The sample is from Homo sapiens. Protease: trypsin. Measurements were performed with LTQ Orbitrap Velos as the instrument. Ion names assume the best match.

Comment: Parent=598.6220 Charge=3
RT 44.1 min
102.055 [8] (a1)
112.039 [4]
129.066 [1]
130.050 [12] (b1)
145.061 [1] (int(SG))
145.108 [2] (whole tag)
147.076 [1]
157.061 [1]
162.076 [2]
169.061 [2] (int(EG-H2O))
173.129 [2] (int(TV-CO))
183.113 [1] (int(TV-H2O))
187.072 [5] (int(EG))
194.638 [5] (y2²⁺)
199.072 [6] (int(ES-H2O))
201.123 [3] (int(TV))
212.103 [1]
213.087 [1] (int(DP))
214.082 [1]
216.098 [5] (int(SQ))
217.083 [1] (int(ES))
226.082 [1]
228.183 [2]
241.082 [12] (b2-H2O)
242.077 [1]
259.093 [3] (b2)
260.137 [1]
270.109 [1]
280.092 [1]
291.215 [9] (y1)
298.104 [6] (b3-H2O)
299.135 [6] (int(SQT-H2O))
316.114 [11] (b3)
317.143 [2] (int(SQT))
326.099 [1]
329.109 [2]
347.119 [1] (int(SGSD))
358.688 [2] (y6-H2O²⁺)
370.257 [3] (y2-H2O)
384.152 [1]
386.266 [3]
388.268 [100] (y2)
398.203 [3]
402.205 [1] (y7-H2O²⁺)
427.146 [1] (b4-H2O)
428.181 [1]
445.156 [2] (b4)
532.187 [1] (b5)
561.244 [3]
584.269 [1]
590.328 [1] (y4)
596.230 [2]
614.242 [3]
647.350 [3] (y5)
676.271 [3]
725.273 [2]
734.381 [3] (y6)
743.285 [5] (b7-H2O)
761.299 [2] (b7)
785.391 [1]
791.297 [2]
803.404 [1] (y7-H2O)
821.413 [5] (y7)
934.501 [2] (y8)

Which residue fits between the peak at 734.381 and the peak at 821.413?
The peaks are 87.032 apart, matching serine (S) with residue mass 87.032.

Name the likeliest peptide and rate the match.
(ac)-SEGESQTVLSSGSDPK(itraq4)
Confidence: 99%
Not ruled out: -

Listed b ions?
b1, b2, b3, b4, b5 and b7.

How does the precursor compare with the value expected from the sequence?
The error is -0.4 ppm, given a calculated m/z of 598.6222.

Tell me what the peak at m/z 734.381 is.
Assignment for m/z 734.381: y6, i.e. the last 6 residues (SGSDPK), charge 1+.